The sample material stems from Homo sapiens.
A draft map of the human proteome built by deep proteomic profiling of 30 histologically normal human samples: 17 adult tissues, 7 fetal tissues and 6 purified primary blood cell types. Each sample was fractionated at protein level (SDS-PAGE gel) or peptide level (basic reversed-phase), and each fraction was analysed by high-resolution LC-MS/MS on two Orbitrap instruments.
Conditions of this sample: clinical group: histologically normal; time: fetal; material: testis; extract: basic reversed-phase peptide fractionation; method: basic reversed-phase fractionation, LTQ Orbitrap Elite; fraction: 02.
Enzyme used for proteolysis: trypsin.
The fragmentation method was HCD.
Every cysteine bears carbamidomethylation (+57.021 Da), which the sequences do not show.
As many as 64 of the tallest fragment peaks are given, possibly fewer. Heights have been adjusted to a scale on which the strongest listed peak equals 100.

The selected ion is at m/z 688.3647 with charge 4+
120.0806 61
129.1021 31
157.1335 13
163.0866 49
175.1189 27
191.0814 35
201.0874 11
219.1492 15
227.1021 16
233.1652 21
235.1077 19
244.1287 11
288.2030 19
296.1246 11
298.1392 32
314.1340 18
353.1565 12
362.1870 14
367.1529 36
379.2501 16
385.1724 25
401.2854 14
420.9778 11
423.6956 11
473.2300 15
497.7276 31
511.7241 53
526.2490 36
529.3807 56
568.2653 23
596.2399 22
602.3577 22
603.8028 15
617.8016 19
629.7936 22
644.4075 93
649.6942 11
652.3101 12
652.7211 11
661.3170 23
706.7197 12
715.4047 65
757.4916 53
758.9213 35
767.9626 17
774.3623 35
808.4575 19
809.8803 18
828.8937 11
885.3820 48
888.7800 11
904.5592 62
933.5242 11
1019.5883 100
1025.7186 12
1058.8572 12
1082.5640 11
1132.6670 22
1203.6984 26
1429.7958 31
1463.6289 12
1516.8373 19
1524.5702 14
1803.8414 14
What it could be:
* [Carbamyl]-FVHSENQHLVSPEALDFLDKLLR	0.99
Modified residues: carbamylation on the N-terminus | Explained intensity: 74% | Bonds covered: 16 of 22 | Observed mass: 2749.430 Da | Order not shown by the fragments: V2-Q7, P12-E13
Assignments: y1 (175.1189), y2 (288.2030), y3 (401.2854), y4 (529.3807), y5 (644.4075), y6 (757.4916), y6^2 (379.2501), y7 (904.5592), y8 (1019.5883), y9 (1132.6670), y10 (1203.6984), y10^2 (602.3577), y12 (1429.7958), y12^2 (715.4047), y13 (1516.8373), y13^2 (758.9213), y14^2 (808.4575), y16^2 (933.5242), b1 (191.0814), b7 (885.3820), b8^2 (511.7241), b9^2 (568.2653), b10^2 (617.8016), b11^2 (661.3170), b13^2 (774.3623), b14^2 (809.8803), b11-18^2 (652.3101), a1 (163.0866), int EA (201.0874), int PE (227.1021), int DK (244.1287), int SPE-18 (296.1246), int PEA (298.1392), int SPE (314.1340), int SPEA (385.1724), int PEALD (526.2490), imm F (120.0806)